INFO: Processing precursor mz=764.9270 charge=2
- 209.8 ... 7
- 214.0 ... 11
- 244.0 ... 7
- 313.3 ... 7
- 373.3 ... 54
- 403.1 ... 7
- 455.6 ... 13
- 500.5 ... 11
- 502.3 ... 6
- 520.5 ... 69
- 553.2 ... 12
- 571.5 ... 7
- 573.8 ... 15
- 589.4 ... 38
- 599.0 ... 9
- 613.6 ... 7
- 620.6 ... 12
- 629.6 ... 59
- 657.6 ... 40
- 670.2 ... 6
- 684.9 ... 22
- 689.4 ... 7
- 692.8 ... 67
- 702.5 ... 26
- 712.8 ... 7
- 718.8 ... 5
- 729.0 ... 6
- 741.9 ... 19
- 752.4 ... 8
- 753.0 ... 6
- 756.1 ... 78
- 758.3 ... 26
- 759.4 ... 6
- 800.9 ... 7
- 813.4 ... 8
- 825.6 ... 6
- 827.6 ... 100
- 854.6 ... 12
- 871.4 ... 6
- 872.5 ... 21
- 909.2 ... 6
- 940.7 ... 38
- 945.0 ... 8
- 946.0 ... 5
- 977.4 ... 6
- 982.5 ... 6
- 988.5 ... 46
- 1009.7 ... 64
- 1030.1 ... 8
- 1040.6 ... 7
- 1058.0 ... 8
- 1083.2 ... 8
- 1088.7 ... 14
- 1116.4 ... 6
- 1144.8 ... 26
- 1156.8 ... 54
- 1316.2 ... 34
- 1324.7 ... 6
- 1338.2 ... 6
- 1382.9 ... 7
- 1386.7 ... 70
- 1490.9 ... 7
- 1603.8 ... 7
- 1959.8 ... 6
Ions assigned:
373.3 → y3 +PEK
520.5 → y4 +F
657.6 → y5 +H
827.6 → y7 +GI
940.7 → y8 +I
1144.8 → y10 +GF
629.6 → y11++ +L
1386.7 → y12 +E
589.4 → b6
702.5 → b7 +I
872.5 → b9 +GI
1009.7 → b10 +H
1156.8 → b11 +F
1382.9 → b13 +PE
502.3 → y4-H2O
620.6 → y11-H2O++
571.5 → b6-H2O
854.6 → b9-H2O
756.1 → precursor-H2O++
Sequence: AAELGFIGIHFPEK (confidence 99%)
Share of listed intensity explained: 60%
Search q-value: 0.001
Taxon: Desulfonema limicola
Stretches of unproven order: G5-F6, G8-I9, P12-E13

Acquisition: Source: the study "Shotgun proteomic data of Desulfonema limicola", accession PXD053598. The sample was obtained from Desulfonema limicola str. Jadebusen. Experimental condition: strain: Jadebusen; material: cells; extract: whole-cell urea/thiourea lysate, tryptic in-solution digest (shotgun). Protease for the digest: trypsin. The instrument in this experiment was Bruker Daltonics amaZon series. Fragment tolerance: 0.5 m/z.